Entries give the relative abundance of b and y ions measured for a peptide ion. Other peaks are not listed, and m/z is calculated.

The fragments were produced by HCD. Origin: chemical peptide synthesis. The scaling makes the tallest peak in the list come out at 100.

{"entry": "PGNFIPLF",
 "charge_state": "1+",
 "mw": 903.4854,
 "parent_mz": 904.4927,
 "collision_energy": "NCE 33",
 "mz_values": [416.193,269.124,529.277,376.223,155.081,279.170,626.330,489.307,739.414],
 "intensity_values": [100,42,25,16,3,3,3,2,2],
 "annotation": ["b4","b3","b5","y3","b2","y2","b6","y4","b7"]}

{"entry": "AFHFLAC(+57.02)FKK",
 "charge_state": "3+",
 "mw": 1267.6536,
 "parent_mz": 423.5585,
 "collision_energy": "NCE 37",
 "mz_values": [356.172,275.208,653.344,582.307,422.276,147.113,503.240,766.428,616.324,913.496,219.113,291.657,525.781,327.176,687.361,383.718,211.642,457.252],
 "intensity_values": [100,47,41,35,34,32,30,18,15,15,5,5,5,4,4,3,2,2],
 "annotation": ["b3","y2","y5","y4","y3","y1","b4","y6","b5","y7","b2","y4++","y8++","y5++","b6","y6++","y3++","y7++"]}

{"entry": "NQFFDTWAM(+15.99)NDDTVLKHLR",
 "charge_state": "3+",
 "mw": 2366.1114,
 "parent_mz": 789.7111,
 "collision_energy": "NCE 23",
 "mz_values": [1063.012,989.478,243.109,915.944,390.177,714.867,807.906,858.430,679.348,425.262],
 "intensity_values": [100,67,54,38,25,21,21,21,8,4],
 "annotation": ["y17++","y16++","b2","y15++","b3","y12++","y13++","y14++","y11++","y3"]}

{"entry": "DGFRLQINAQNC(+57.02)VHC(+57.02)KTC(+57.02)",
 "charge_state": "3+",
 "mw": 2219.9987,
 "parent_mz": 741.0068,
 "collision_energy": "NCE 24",
 "mz_values": [179.048,971.462,280.096,568.222,705.281,827.399],
 "intensity_values": [100,67,33,33,33,33],
 "annotation": ["y1","b16++","y2","y4","y5","b14++"]}